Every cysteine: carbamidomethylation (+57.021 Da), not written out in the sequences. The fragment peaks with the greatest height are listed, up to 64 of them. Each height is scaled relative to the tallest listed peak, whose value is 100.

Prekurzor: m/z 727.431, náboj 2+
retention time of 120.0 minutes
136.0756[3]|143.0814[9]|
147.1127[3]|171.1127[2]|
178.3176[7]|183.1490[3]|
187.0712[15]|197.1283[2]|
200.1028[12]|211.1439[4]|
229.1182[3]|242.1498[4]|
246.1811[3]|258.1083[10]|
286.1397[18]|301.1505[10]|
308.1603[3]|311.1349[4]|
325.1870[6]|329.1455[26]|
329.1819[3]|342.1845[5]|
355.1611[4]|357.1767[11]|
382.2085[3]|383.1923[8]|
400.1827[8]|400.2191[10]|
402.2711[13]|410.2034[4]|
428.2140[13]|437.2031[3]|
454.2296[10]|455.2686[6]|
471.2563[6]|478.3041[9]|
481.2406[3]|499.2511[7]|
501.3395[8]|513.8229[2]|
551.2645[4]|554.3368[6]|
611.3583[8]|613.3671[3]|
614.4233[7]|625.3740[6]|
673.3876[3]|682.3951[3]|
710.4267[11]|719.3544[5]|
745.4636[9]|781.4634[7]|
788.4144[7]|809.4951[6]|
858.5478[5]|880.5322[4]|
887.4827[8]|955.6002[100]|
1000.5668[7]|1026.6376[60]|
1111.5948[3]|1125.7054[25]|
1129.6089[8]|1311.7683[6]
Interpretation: AAGEVAPLMLVGVVK
Match probability: 0.90
Alternative assignments: n/a
Intensity explained: 75%
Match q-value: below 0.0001
Neutral mass: 1452.847 Da
Stretches of unproven order: G12-V13
Annotation: [(143.0814, "b(2)"), (147.1127, "y(1)"), (171.1127, "int. VA"), (183.1490, "int. PL-CO"), (187.0712, "int. GE"), (200.1028, "b(3)"), (211.1439, "int. PL"), (229.1182, "int. EV"), (246.1811, "y(2)"), (258.1083, "int. AGE"), (286.1397, "int. GEV"), (301.1505, "a(4)"), (311.1349, "b(4)-H2O"), (329.1455, "b(4)"), (342.1845, "int. PLM"), (357.1767, "int. AGEV"), (400.2191, "a(5)"), (402.2711, "y(4)"), (410.2034, "b(5)-H2O"), (428.2140, "b(5)"), (455.2686, "int. PLML"), (471.2563, "a(6)"), (478.3041, "y(9)++"), (481.2406, "b(6)-H2O"), (499.2511, "b(6)"), (501.3395, "y(5)"), (513.8229, "y(10)++"), (554.3368, "int. PLMLV"), (611.3583, "int. PLMLVG"), (614.4233, "y(6)"), (745.4636, "y(7)"), (858.5478, "y(8)"), (955.6002, "y(9)"), (1026.6376, "y(10)"), (1125.7054, "y(11)"), (1311.7683, "y(13)")]

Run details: enzyme=trypsin. Acquired with HCD fragmentation.